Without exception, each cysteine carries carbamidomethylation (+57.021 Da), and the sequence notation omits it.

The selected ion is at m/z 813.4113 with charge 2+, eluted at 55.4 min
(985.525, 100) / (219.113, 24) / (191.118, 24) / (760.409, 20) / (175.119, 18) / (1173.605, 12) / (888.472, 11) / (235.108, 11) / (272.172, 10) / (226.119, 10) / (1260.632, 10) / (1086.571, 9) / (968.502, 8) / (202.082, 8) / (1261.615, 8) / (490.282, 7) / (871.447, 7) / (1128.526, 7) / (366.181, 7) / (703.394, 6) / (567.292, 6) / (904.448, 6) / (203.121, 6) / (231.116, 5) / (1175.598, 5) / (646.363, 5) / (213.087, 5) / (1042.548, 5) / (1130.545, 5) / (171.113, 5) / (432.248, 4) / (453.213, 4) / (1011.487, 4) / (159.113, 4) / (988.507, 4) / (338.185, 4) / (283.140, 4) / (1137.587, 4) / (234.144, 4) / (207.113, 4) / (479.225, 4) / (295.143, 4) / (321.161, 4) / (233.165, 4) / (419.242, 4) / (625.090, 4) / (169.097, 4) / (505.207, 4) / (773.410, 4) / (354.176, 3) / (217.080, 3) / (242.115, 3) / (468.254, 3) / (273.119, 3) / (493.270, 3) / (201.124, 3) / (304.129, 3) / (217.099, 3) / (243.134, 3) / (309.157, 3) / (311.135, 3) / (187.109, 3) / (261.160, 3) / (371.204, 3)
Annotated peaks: 175.12 (y(1) +R) | 419.24 (y(3) +LM) | 490.28 (y(4) +A) | 646.36 (y(6) +GV) | 703.39 (y(7) +G) | 760.41 (y(8) +G) | 888.47 (y(9) +Q) | 985.53 (y(10) +P) | 493.27 (y(10)++) | 1086.57 (y(11) +T) | 1173.61 (y(12) +S) | 1260.63 (y(13) +S) | 219.11 (b(2) +AF) | 366.18 (b(3) +F) | 453.21 (b(4) +S) | 871.45 (y(9)-NH3) | 968.50 (y(10)-NH3) | 191.12 (a(2)) | 338.19 (a(3)) | 171.11 (internal VA) | 207.11 (internal FS-CO) | 217.10 (internal FS-H2O) | 226.12 (internal PQ) | 235.11 (internal FS) | 283.14 (internal PQG) | 295.14 (internal FF)
Potential peptides:
1) AFFSSTPQGGGVALMR	99%
Modified residues: none
Elemental formula: C72H112N20O21S
Theoretical neutral mass: 1624.8032 Da
Precursor error: +3.0 ppm
Backbone bonds with an ion: 12 of 15
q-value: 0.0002
Protein's organism: Madurella mycetomatis
Precursor neutral mass: 1624.808 Da
Specificity: one end was not made by the enzyme
Residues whose order the peaks leave open: A1-F2, G11-V12, L14-M15

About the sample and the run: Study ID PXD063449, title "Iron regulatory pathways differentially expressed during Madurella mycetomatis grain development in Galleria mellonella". Species sampled: Madurella mycetomatis. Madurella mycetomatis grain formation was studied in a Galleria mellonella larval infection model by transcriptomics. Sample details: strain: MM55; material: mycelia; treatment: iron limitation; time: 7 days; medium: iron-deplete yeast nitrogen base with glucose and glutamine, pH 6.5; extract: SDS lysate, FASP tryptic digest. Cleavage enzyme: trypsin. Spectra were recorded on Q Exactive using HCD fragmentation.